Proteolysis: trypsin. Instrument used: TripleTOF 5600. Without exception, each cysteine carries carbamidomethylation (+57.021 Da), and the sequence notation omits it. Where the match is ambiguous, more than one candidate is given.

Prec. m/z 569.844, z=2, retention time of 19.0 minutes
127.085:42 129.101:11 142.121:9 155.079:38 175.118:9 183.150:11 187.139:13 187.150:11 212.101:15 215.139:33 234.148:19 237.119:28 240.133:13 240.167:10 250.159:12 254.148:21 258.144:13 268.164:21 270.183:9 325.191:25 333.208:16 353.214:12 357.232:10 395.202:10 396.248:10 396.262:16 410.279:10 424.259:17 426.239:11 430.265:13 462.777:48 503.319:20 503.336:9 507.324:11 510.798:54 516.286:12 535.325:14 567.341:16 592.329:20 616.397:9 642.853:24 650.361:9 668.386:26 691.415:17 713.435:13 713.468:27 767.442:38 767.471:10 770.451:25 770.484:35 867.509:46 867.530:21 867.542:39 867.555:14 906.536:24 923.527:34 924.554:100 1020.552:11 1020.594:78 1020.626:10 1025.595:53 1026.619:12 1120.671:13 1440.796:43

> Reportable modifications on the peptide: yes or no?
Nope.

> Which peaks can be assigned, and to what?
234.148 (y2+); 333.208 (y3+); 503.319 (y5+); 616.397 (y6+); 713.468 (y7+); 357.232 (y7++); 770.484 (y8+); 867.530 (y9+); 924.554 (y10+); 462.777 (y10++); 1025.595 (y11+); 215.139 (b2+); 426.239 (b5+); 129.101 (y1-H2O+); 906.536 (y10-H2O+); 254.148 (b3-H2O+); 187.139 (a2+); 212.101 (int(GPG)); 268.164 (int(GPI)); 270.183 (int(GLV)); 325.191 (int(GPIG)); 535.325 (int(PGPIGL)); 567.341 (int(PIGLVS))

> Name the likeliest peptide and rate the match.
{"ITGPGPIGLVSK": "99%"}